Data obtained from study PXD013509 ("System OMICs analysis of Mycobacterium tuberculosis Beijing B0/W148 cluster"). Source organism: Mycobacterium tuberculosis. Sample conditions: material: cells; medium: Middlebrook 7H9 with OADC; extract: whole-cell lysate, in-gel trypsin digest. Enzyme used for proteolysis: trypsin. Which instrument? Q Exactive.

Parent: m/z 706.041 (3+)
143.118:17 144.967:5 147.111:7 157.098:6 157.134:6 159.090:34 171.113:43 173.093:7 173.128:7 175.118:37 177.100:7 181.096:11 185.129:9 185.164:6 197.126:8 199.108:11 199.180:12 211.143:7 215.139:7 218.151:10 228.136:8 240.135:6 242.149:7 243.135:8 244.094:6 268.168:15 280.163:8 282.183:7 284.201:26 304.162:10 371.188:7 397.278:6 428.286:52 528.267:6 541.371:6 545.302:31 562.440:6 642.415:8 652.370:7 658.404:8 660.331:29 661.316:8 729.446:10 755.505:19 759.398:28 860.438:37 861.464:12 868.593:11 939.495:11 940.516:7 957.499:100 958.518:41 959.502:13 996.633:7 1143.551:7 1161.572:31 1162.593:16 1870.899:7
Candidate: VALIDGTWVGFPTVDQIER
Posterior probability: 99%
Close rivals: n/a
PTMs: none
Chemical formula: C97H150N24O29
Calculated monoisotopic mass: 2115.1001 Da
Intensity explained: 58%
Bond coverage: 11 of 18
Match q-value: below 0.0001
From protein: Polyribonucleotide nucleotidyltransferase (pnp, P9WI57)
Position in protein: 166-184
Species: Mycobacterium tuberculosis
Neutral mass: 2115.101 Da
Assignments:
ion	m/z
a(2)	143.12
internal VG	157.10
internal AL-CO	157.13
imm. W	159.09
b(2)	171.11
y(1)	175.12
internal PT-H2O	181.10
internal AL	185.13
internal PT	199.11
internal IE-CO	215.14
internal QI	242.15
internal IE	243.14
internal DQ	244.09
b(3)	284.20
y(2)	304.16
b(4)	397.28
y(4)	545.30
b(7)-H2O	652.37
y(5)	660.33
y(6)	759.40
y(7)	860.44
y(8)-H2O	939.50
y(8)	957.50
y(10)	1161.57
Probable co-eluting peptide: ATIEQLLTIPLAK (2+), giving y(1) 147.11, b(2) 173.09, y(2) 218.15, y(4) 428.29, y(5) 541.37, y(6) 642.42, y(7) 755.51